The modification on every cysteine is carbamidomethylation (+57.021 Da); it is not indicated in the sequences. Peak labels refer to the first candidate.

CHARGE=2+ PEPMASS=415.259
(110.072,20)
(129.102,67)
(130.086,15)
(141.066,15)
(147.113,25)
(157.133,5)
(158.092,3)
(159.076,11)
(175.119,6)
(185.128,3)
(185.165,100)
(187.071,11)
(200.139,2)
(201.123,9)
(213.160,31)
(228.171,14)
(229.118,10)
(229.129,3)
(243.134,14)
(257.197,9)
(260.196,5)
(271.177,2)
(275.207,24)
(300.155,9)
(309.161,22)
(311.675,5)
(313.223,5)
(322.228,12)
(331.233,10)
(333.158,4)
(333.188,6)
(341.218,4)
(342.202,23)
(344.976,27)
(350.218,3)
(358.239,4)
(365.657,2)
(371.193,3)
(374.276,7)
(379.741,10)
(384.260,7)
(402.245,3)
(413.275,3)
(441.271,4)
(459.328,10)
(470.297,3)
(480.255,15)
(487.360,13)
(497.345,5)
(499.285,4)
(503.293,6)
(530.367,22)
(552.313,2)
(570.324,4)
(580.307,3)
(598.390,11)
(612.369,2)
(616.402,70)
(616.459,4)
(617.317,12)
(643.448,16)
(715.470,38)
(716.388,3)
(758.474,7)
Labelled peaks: no assignments
Hits: not identified

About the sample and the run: For digestion, trypsin was used. Data were collected on Q Exactive HF-X.